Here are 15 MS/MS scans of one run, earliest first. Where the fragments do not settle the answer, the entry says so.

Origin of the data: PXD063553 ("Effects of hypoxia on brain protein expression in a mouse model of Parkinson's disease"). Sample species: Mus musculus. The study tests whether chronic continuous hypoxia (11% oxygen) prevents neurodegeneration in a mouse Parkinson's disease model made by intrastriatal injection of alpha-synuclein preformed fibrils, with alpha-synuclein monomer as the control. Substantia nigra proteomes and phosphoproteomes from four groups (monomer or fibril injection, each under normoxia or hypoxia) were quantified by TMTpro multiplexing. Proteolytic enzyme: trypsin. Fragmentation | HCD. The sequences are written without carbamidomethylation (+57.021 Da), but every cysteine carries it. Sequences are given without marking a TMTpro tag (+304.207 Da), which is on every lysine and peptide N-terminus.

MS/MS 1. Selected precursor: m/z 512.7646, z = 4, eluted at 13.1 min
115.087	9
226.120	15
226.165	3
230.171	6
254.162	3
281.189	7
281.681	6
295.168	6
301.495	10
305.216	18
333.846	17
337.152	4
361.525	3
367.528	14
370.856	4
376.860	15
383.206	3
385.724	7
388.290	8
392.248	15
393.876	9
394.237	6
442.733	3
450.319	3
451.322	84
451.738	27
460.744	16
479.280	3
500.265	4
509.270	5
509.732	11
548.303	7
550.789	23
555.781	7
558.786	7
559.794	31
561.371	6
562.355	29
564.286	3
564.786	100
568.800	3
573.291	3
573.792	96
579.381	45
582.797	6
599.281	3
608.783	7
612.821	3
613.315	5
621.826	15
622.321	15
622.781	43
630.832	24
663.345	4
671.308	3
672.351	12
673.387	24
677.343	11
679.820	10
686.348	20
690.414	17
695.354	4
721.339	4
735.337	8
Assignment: SSS(+79.97)SERPEPQQK
Assignment confidence: leaning
Competing matches: SSSS(+79.97)ERPEPQQK (doubtful); SS(+79.97)SSERPEPQQK (doubtful)
Positional isomers that this scan does not fully resolve.
Explained peaks for the first candidate: 226.120 (internal PQ) | 226.165 (y1^2) | 254.162 (internal RP) | 281.681 (y2-NH3^2) | 305.216 (tag ion) | 383.206 (internal ERP) | 392.248 (b1) | 394.237 (y4-NH3^2) | 451.322 (y1) | 460.744 (b6-H3PO4^2) | 479.280 (b2) | 509.270 (b7-H3PO4^2) | 509.732 (b6^2) | 548.303 (b3-H3PO4) | 561.371 (y2-H2O) | 562.355 (y2-NH3) | 573.792 (b8-H3PO4^2) | 579.381 (y2) | 622.321 (b9-H3PO4^2) | 622.781 (b8^2) | 671.308 (b9^2) | 686.348 (b10-H3PO4^2) | 690.414 (y3-NH3) | 735.337 (b10^2)

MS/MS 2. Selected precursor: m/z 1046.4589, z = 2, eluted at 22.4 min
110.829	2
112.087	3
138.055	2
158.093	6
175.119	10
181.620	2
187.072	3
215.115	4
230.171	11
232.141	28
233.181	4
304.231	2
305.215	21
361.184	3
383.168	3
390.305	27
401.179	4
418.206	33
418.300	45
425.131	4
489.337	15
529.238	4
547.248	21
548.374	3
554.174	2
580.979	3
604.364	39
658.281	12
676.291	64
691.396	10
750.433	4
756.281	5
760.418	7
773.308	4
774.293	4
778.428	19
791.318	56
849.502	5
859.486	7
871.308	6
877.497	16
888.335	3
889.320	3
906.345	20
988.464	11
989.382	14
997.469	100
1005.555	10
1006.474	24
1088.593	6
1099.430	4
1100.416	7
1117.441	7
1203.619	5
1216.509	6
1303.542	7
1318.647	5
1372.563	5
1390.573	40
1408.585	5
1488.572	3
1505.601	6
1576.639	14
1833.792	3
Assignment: IADSSVQT(+79.97)DDEEGEGR
Assignment confidence: confident
Competing matches: n/a
Monoisotopic mass: 2090.8966 Da
Explained peaks: 112.087 (immonium R-NH3) | 158.093 (y1-NH3) | 175.119 (y1) | 187.072 (internal AD) | 215.115 (y2-NH3) | 232.141 (y2) | 305.215 (tag ion) | 361.184 (y3) | 390.305 (a1) | 401.179 (y4-NH3) | 418.206 (y4) | 418.300 (b1) | 489.337 (b2) | 529.238 (y5-H2O) | 547.248 (y5) | 604.364 (b3) | 658.281 (y6-H2O) | 676.291 (y6) | 691.396 (b4) | 750.433 (a5) | 760.418 (b5-H2O) | 773.308 (y7-H2O) | 774.293 (y7-NH3) | 778.428 (b5) | 791.318 (y7) | 849.502 (a6) | 859.486 (b6-H2O) | 877.497 (b6) | 888.335 (y8-H2O) | 889.320 (y8-NH3) | 906.345 (y8) | 989.382 (y9-H3PO4) | 997.469 (p-H3PO4^2) | 1005.555 (b7) | 1088.593 (b8-H3PO4) | 1117.441 (y10-H3PO4) | 1203.619 (b9-H3PO4) | 1216.509 (y11-H3PO4) | 1303.542 (y12-H3PO4) | 1318.647 (b10-H3PO4) | 1390.573 (y13-H3PO4) | 1505.601 (y14-H3PO4) | 1576.639 (y15-H3PO4)

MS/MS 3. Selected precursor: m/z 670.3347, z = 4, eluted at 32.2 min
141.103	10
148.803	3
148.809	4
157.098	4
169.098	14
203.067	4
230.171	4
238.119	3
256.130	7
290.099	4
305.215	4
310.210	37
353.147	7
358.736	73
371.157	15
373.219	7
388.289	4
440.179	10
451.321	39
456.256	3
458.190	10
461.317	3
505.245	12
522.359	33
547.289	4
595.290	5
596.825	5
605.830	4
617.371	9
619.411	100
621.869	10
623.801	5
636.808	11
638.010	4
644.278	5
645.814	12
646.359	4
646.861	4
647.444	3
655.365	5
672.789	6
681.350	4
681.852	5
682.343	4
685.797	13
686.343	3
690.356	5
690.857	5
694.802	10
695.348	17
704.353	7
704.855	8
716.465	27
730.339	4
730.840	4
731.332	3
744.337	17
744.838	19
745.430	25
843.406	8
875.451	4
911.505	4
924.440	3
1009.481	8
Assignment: RS(+79.97)SQPS(+79.97)PTTVPASDSPPAK
Assignment confidence: tentative
Competing matches: RSS(+79.97)QPS(+79.97)PTTVPASDSPPAK (tentative)
Positional isomers that this scan does not fully resolve.
Explained peaks for the first candidate: 141.103 (internal PA-CO) | 169.098 (internal PA) | 203.067 (internal SD) | 238.119 (internal PAS-H2O) | 256.130 (internal PAS) | 290.099 (internal SDS) | 305.215 (tag ion) | 310.210 (y3^2) | 358.736 (y4^2) | 371.157 (internal PASD) | 373.219 (b4-H3PO4^2) | 451.321 (y1) | 458.190 (internal PASDS) | 461.317 (b1) | 505.245 (b6-H3PO4^2) | 522.359 (y2) | 617.371 (b3-H3PO4) | 619.411 (y3) | 644.278 (b8-H2O^2) | 694.802 (b9-H2O^2) | 704.353 (b10-H3PO4^2) | 704.855 (b10-H3PO4^2 13C) | 716.465 (y4) | 744.337 (b10-H2O^2) | 744.838 (b10-H2O^2 13C) | 745.430 (b4-H3PO4) | 843.406 (b4) | 1009.481 (b6-H3PO4)

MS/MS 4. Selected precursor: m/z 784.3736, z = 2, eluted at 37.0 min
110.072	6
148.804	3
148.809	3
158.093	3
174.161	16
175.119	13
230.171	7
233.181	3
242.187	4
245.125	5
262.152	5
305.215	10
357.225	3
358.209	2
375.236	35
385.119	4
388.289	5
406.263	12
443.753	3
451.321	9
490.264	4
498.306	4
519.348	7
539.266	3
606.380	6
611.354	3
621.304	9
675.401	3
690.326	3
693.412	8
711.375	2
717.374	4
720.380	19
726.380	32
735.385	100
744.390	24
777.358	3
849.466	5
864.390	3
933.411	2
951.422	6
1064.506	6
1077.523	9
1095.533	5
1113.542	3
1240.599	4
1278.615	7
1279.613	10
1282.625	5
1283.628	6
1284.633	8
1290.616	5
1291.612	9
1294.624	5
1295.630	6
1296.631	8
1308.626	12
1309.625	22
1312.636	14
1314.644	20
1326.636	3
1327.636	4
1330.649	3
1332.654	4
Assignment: TLSSSS(+79.97)MDLSR
Assignment confidence: fairly confident
Competing matches: TLSSS(+79.97)SMDLSR (doubtful)
Positional isomers that this scan does not fully resolve.
Monoisotopic mass: 1566.7285 Da
Explained peaks for the first candidate: 158.093 (y1-NH3) | 175.119 (y1) | 245.125 (y2-NH3) | 262.152 (y2) | 305.215 (tag ion) | 357.225 (y3-H2O) | 358.209 (y3-NH3) | 375.236 (y3) | 406.263 (b1) | 490.264 (y4) | 519.348 (b2) | 606.380 (b3) | 621.304 (y5) | 675.401 (b4-H2O) | 690.326 (y6-H3PO4) | 693.412 (b4) | 735.385 (p-H3PO4^2) | 777.358 (y7-H3PO4) | 849.466 (b6-H3PO4) | 864.390 (y8-H3PO4) | 951.422 (y9-H3PO4) | 1064.506 (y10-H3PO4) | 1095.533 (b8-H3PO4)

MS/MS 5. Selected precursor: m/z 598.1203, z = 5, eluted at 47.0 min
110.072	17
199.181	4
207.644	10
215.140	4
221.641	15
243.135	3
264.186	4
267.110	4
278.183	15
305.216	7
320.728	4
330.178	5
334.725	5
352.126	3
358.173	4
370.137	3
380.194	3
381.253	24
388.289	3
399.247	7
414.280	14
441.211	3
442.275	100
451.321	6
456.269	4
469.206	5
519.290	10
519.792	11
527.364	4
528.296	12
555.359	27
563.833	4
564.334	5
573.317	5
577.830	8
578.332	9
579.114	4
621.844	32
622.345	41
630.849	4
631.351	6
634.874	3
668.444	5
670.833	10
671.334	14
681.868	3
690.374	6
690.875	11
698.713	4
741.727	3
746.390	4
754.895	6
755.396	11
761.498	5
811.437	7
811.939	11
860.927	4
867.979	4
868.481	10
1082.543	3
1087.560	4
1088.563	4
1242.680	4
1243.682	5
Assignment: HILEGGSGVIIEHPGEES(+79.97)PGRK
Assignment confidence: confident
Competing matches: n/a
Monoisotopic mass: 2985.5570 Da
Explained peaks: 110.072 (immonium H) | 215.140 (internal LE-CO) | 221.641 (b1^2) | 243.135 (internal LE) | 267.110 (internal EH) | 278.183 (b2^2) | 305.216 (tag ion) | 334.725 (b3^2) | 380.194 (internal IEH) | 381.253 (y4^2) | 399.247 (b4^2) | 414.280 (a1) | 442.275 (b1) | 451.321 (y1) | 456.269 (b6^2) | 519.290 (b8-H2O^2) | 519.792 (b8-H2O^2 13C) | 527.364 (a2) | 528.296 (b8^2) | 555.359 (b2) | 573.317 (y8-H3PO4^2) | 577.830 (b9^2) | 578.332 (b9^2 13C) | 621.844 (y9-H3PO4^2) | 622.345 (y9-H3PO4^2 13C) | 668.444 (b3) | 670.833 (y9^2) | 671.334 (y9^2 13C) | 690.374 (y10-H3PO4^2) | 754.895 (y11-H3PO4^2) | 755.396 (y11-H3PO4^2 13C) | 761.498 (y4) | 811.437 (y12-H3PO4^2) | 811.939 (y12-H3PO4^2 13C) | 867.979 (y13-H3PO4^2) | 1242.680 (y9-H3PO4) | 1243.682 (y9-H3PO4 13C)

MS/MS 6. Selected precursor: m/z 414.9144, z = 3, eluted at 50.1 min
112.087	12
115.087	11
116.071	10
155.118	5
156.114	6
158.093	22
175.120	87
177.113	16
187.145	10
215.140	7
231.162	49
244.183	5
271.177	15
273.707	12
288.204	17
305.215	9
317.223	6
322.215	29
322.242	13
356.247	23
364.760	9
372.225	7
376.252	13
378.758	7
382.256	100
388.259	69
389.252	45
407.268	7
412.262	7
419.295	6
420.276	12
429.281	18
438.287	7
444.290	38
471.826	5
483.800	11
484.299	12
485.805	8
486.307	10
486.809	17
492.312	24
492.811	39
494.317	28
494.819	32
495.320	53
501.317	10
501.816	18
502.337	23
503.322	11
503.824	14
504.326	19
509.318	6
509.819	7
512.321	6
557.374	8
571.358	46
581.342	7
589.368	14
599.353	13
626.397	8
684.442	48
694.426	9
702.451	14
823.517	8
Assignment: RLS(+79.97)LTLR
Assignment confidence: confident
Competing matches: n/a
Monoisotopic mass: 1241.7182 Da
Explained peaks: 112.087 (immonium R-NH3) | 158.093 (y1-NH3) | 175.120 (y1) | 187.145 (internal LT-CO) | 215.140 (internal LT) | 231.162 (b1^2) | 271.177 (y2-NH3) | 288.204 (y2) | 305.215 (tag ion) | 322.215 (b3-H3PO4^2) | 372.225 (y3-NH3) | 378.758 (b4-H3PO4^2) | 382.256 (p-H3PO4^3) | 389.252 (y3) | 429.281 (b5-H3PO4^2) | 502.337 (y4) | 557.374 (b2-NH3) | 571.358 (y5-H3PO4) | 684.442 (y6-H3PO4)

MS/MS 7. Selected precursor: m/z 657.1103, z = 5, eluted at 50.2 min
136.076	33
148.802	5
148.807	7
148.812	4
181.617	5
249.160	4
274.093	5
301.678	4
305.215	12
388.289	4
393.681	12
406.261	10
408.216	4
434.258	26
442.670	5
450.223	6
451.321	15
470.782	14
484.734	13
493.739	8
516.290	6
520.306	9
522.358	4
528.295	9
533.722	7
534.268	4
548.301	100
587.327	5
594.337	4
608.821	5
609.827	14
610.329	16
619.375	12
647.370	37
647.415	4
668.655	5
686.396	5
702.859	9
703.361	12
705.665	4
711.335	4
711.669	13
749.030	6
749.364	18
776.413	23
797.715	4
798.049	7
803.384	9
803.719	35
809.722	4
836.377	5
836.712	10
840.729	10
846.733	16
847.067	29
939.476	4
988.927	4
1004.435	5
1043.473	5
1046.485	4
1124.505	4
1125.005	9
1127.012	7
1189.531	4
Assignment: ENVEYIEREES(+79.97)DGEYDEFGRK
Assignment confidence: confident
Competing matches: n/a
Monoisotopic mass: 3280.5058 Da
Explained peaks: 136.076 (immonium Y) | 305.215 (tag ion) | 406.261 (y4^2) | 434.258 (b1) | 451.321 (y1) | 470.782 (y5^2) | 520.306 (a2) | 528.295 (y6^2) | 548.301 (b2) | 609.827 (y7^2) | 610.329 (y7^2 13C) | 619.375 (a3) | 647.370 (b3) | 647.415 (y3-NH3) | 702.859 (y9^2) | 703.361 (y9^2 13C) | 776.413 (b4) | 939.476 (b5)

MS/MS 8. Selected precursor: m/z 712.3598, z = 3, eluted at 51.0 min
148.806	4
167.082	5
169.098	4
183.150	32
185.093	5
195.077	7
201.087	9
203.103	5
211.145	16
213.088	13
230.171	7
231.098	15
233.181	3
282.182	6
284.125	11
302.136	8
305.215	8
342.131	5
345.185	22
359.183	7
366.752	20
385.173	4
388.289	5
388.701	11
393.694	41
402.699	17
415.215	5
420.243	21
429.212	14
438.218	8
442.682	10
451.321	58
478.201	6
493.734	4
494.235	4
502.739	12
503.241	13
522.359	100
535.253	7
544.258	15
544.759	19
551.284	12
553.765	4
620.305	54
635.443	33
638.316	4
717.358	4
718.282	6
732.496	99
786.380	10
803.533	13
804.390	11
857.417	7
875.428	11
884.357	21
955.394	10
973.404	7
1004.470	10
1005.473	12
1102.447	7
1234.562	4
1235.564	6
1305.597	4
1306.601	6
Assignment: DMS(+79.97)PSAETEAPLAK
Assignment confidence: confident
Competing matches: n/a
Monoisotopic mass: 2134.0514 Da
Explained peaks: 167.082 (internal PS-H2O) | 169.098 (internal AP) | 183.150 (internal PL-CO) | 185.093 (internal PS) | 201.087 (internal AE) | 203.103 (internal ET-CO) | 211.145 (internal PL) | 213.088 (internal ET-H2O) | 231.098 (internal ET) | 282.182 (internal APL) | 284.125 (internal AET-H2O) | 302.136 (internal AET) | 305.215 (tag ion) | 366.752 (y4^2) | 385.173 (internal PSAE) | 420.243 (b1) | 451.321 (y1) | 522.359 (y2) | 551.284 (b2) | 620.305 (b3-H3PO4) | 635.443 (y3) | 717.358 (b4-H3PO4) | 718.282 (b3) | 732.496 (y4) | 803.533 (y5) | 804.390 (b5-H3PO4) | 875.428 (b6-H3PO4) | 884.357 (b5-H2O) | 955.394 (b6-H2O) | 973.404 (b6) | 1004.470 (b7-H3PO4) | 1005.473 (b7-H3PO4 13C) | 1102.447 (b7) | 1234.562 (b9-H3PO4) | 1305.597 (b10-H3PO4) | 1306.601 (b10-H3PO4 13C)

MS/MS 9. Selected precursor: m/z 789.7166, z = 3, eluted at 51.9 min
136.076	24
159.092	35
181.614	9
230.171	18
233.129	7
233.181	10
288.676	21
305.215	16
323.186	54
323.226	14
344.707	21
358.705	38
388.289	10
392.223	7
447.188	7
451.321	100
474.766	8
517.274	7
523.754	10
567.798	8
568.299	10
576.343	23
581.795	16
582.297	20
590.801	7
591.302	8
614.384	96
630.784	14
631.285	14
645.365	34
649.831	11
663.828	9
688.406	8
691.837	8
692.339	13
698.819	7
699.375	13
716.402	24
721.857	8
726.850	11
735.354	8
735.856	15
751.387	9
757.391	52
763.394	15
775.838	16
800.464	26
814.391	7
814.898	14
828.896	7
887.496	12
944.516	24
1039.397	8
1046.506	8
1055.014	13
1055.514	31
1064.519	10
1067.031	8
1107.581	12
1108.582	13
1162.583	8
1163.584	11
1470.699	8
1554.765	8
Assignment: RDS(+79.97)APYGEYGSWYK
Assignment confidence: confident
Competing matches: n/a
Monoisotopic mass: 2366.1230 Da
Explained peaks: 136.076 (immonium Y) | 159.092 (immonium W) | 288.676 (b2^2) | 305.215 (tag ion) | 323.186 (b3-H3PO4^2) | 358.705 (b4-H3PO4^2) | 392.223 (y3-NH3^2) | 447.188 (internal PYGE) | 451.321 (y1) | 517.274 (b7-H3PO4^2) | 576.343 (b2) | 581.795 (b8-H3PO4^2) | 582.297 (b8-H3PO4^2 13C) | 614.384 (y2) | 630.784 (b8^2) | 631.285 (b8^2 13C) | 645.365 (b3-H3PO4) | 691.837 (b10-H3PO4^2) | 716.402 (b4-H3PO4) | 735.354 (b11-H3PO4^2) | 800.464 (y3) | 887.496 (y4) | 944.516 (y5) | 1107.581 (y6) | 1108.582 (y6 13C) | 1162.583 (b8-H3PO4) | 1163.584 (b8-H3PO4 13C)

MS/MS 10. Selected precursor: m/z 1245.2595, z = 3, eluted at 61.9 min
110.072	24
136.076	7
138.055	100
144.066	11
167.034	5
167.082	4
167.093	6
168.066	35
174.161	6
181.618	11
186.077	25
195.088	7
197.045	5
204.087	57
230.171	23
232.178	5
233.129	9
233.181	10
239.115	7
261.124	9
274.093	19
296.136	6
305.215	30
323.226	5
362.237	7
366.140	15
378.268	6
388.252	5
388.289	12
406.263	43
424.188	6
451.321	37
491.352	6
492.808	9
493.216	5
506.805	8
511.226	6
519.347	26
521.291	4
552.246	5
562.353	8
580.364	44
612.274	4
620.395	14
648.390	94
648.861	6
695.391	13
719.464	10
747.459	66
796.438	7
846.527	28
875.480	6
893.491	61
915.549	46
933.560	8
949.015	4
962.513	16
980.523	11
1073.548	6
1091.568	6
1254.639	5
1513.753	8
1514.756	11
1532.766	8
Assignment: TLEVVS(+79.97)PSQSVTGSAGHTPYYQS(+79.97)PTDEK
Assignment confidence: doubtful
Competing matches: TLEVVS(+79.97)PSQSVTGSAGHT(+79.97)PYYQSPTDEK (doubtful); TLEVVSPS(+79.97)QSVTGSAGHTPYYQS(+79.97)PTDEK (doubtful); TLEVVSPSQSVTGSAGHT(+79.97)PYYQS(+79.97)PTDEK (doubtful)
Positional isomers that this scan does not fully resolve.
Explained peaks for the first candidate: 110.072 (immonium H) | 136.076 (immonium Y) | 167.093 (internal GH-CO) | 195.088 (internal GH) | 233.129 (internal PY-CO) | 239.115 (internal HT) | 261.124 (internal PY) | 296.136 (internal GHT) | 305.215 (tag ion) | 366.140 (internal VVS(+79.97)) | 378.268 (a1) | 406.263 (b1) | 424.188 (internal PYY) | 451.321 (y1) | 491.352 (a2) | 519.347 (b2) | 552.246 (internal PYYQ) | 562.353 (y2-H2O) | 580.364 (y2) | 620.395 (a3) | 648.390 (b3) | 695.391 (y3) | 719.464 (a4) | 747.459 (b4) | 796.438 (y4) | 846.527 (b5) | 875.480 (y5-H2O) | 893.491 (y5) | 915.549 (b6-H3PO4) | 962.513 (y6-H3PO4) | 1513.753 (y10-H3PO4) | 1514.756 (y10-H3PO4 13C)

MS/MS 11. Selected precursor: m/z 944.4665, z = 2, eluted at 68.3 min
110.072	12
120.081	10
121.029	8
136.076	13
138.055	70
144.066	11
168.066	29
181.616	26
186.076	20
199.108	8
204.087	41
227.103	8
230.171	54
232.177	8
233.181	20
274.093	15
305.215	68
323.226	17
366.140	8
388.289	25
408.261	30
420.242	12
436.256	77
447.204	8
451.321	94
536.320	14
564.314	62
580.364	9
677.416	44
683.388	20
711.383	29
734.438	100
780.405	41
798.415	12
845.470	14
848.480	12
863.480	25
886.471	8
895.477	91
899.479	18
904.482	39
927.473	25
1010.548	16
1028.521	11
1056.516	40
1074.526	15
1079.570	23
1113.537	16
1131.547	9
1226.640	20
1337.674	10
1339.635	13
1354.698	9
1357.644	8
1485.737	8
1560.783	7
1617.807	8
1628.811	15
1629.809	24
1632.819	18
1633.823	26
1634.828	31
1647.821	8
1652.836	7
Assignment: MQFS(+79.97)FEGPEK
Assignment confidence: confident
Competing matches: n/a
Monoisotopic mass: 1886.9135 Da
Explained peaks: 120.081 (immonium F) | 199.108 (internal PE-CO) | 227.103 (internal PE) | 305.215 (tag ion) | 408.261 (a1) | 436.256 (b1) | 451.321 (y1) | 536.320 (a2) | 564.314 (b2) | 580.364 (y2) | 677.416 (y3) | 683.388 (a3) | 711.383 (b3) | 734.438 (y4) | 780.405 (b4-H3PO4) | 845.470 (y5-H2O) | 863.480 (y5) | 895.477 (p-H3PO4^2) | 927.473 (b5-H3PO4) | 1010.548 (y6) | 1056.516 (b6-H3PO4) | 1079.570 (y7-H3PO4) | 1113.537 (b7-H3PO4) | 1226.640 (y8-H3PO4) | 1339.635 (b9-H3PO4) | 1354.698 (y9-H3PO4)

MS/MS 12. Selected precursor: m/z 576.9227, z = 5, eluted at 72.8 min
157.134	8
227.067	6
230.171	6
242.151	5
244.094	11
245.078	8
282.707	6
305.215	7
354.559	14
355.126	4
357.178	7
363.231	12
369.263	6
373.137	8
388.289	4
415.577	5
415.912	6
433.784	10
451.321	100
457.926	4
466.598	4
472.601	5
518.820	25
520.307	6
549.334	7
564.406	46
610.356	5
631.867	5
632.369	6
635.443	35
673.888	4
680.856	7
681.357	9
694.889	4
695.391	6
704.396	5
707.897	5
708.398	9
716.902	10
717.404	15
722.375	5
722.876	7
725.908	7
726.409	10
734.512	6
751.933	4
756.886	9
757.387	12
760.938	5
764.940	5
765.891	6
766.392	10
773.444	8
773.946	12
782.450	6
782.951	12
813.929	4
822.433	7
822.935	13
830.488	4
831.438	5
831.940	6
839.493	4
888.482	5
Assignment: KETS(+79.97)PETSLIQDEVALK
Assignment confidence: fairly confident
Competing matches: KET(+79.97)SPETSLIQDEVALK (doubtful)
Positional isomers that this scan does not fully resolve.
Monoisotopic mass: 2879.5715 Da
Explained peaks for the first candidate: 227.067 (internal DE-H2O) | 242.151 (internal IQ) | 244.094 (internal QD) | 245.078 (internal DE) | 282.707 (y2^2) | 305.215 (tag ion) | 355.126 (internal QDE-H2O) | 357.178 (internal IQD) | 369.263 (b1^2) | 373.137 (internal QDE) | 433.784 (b2^2) | 451.321 (y1) | 518.820 (b4-H3PO4^2) | 564.406 (y2) | 631.867 (b6-H3PO4^2) | 632.369 (b6-H3PO4^2 13C) | 635.443 (y3) | 680.856 (b6^2) | 681.357 (b6^2 13C) | 722.375 (b7-H2O^2) | 722.876 (b7-H2O^2 13C) | 725.908 (b8-H3PO4^2) | 726.409 (b8-H3PO4^2 13C) | 734.512 (y4) | 765.891 (b8-H2O^2) | 766.392 (b8-H2O^2 13C) | 782.450 (b9-H3PO4^2) | 822.433 (b9-H2O^2) | 822.935 (b9-H2O^2 13C) | 831.438 (b9^2) | 831.940 (b9^2 13C)

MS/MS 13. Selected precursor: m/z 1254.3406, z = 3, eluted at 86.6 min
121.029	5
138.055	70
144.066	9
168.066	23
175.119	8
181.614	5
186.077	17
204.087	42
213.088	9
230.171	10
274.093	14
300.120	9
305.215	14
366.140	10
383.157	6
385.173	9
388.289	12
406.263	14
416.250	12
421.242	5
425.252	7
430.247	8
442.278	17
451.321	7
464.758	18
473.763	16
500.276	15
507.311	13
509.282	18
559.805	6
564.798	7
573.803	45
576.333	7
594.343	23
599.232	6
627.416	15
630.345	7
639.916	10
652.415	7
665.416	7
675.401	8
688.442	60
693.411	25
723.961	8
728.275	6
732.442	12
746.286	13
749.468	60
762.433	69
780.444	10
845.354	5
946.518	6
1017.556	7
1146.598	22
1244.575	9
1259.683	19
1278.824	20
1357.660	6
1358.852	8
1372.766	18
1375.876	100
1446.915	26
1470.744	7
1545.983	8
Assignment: TTSVS(+79.97)PSAELLPDSTSEEVAPPKPPLPGIR
Assignment confidence: tentative
Competing matches: TTSVSPS(+79.97)AELLPDSTSEEVAPPKPPLPGIR (tentative)
Positional isomers that this scan does not fully resolve.
Explained peaks for the first candidate: 175.119 (y1) | 213.088 (internal PD) | 300.120 (internal PDS) | 305.215 (tag ion) | 385.173 (internal PSAE) | 406.263 (b1) | 425.252 (y4-NH3) | 442.278 (y4) | 507.311 (b2) | 576.333 (b3-H2O) | 594.343 (b3) | 627.416 (internal PPK) | 639.916 (y9^2) | 652.415 (y6) | 665.416 (a4) | 675.401 (b4-H2O) | 688.442 (y10^2) | 693.411 (b4) | 723.961 (y11^2) | 732.442 (y7-NH3) | 749.468 (y7) | 762.433 (b5-H3PO4) | 946.518 (b7-H3PO4) | 1017.556 (b8-H3PO4) | 1146.598 (b9-H3PO4) | 1244.575 (b9) | 1259.683 (b10-H3PO4) | 1278.824 (y9) | 1357.660 (b10) | 1358.852 (y10-NH3) | 1372.766 (b11-H3PO4) | 1375.876 (y10) | 1446.915 (y11) | 1470.744 (b11) | 1545.983 (y12)

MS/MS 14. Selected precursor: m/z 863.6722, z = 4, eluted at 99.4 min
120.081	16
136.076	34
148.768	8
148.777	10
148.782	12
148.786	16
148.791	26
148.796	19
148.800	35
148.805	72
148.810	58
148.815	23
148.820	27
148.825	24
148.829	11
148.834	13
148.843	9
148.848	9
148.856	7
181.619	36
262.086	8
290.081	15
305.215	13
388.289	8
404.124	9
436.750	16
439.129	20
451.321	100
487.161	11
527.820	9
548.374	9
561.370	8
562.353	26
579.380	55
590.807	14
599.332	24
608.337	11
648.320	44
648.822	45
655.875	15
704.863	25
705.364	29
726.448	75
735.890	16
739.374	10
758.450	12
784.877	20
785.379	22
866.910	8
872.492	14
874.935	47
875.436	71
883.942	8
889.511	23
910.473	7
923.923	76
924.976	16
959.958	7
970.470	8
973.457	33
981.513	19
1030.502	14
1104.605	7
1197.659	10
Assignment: DRLS(+79.97)NPLDICYDVLCENTYFQK
Assignment confidence: confident
Competing matches: n/a
Monoisotopic mass: 3450.6486 Da
Explained peaks: 120.081 (immonium F) | 136.076 (immonium Y) | 262.086 (internal CE-CO) | 290.081 (internal CE) | 305.215 (tag ion) | 404.124 (internal CEN) | 436.750 (b5-H3PO4^2) | 439.129 (internal CYD) | 451.321 (y1) | 561.370 (y2-H2O) | 562.353 (y2-NH3) | 579.380 (y2) | 590.807 (b7^2) | 599.332 (b8-H3PO4^2) | 648.320 (b8^2) | 648.822 (b8^2 13C) | 655.875 (b9-H3PO4^2) | 704.863 (b9^2) | 705.364 (b9^2 13C) | 726.448 (y3) | 735.890 (b10-H3PO4^2) | 758.450 (b4-H3PO4) | 784.877 (b10^2) | 785.379 (b10^2 13C) | 872.492 (b5-H3PO4) | 874.935 (b12-H3PO4^2) | 875.436 (b12-H3PO4^2 13C) | 889.511 (y4) | 923.923 (b12^2) | 970.470 (b5) | 973.457 (b13^2) | 1104.605 (y6) | 1197.659 (b8-H3PO4)

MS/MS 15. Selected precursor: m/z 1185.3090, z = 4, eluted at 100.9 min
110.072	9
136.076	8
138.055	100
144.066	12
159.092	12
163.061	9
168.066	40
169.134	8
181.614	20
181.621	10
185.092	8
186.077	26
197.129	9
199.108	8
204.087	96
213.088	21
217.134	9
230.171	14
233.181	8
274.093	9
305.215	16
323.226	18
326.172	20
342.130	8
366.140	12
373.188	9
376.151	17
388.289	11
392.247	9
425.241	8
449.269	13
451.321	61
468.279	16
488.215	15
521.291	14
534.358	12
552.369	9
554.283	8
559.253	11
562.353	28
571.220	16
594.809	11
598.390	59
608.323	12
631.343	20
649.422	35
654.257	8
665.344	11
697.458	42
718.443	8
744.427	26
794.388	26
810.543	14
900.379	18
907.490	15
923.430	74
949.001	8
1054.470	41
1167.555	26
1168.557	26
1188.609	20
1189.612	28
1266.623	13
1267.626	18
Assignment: SESGEEMLVPFQDAPVEVEENTELPDYLPEDES(+79.97)PTK
Assignment confidence: fairly confident
Competing matches: n/a
Monoisotopic mass: 4737.1953 Da
Explained peaks: 136.076 (immonium Y) | 305.215 (tag ion) | 326.172 (internal PVE) | 342.130 (internal PED) | 373.188 (internal PFQ) | 376.151 (internal PDY) | 392.247 (b1) | 425.241 (internal PVEV) | 451.321 (y1) | 488.215 (internal PFQD) | 521.291 (b2) | 534.358 (y2-H2O) | 552.369 (y2) | 554.283 (internal PVEVE) | 559.253 (internal PFQDA) | 594.809 (y8-H3PO4^2) | 608.323 (b3) | 649.422 (y3) | 665.344 (b4) | 718.443 (y4-H3PO4) | 794.388 (b5) | 923.430 (b6) | 1054.470 (b7) | 1167.555 (b8) | 1168.557 (b8 13C) | 1188.609 (y8-H3PO4) | 1189.612 (y8-H3PO4 13C) | 1266.623 (b9) | 1267.626 (b9 13C)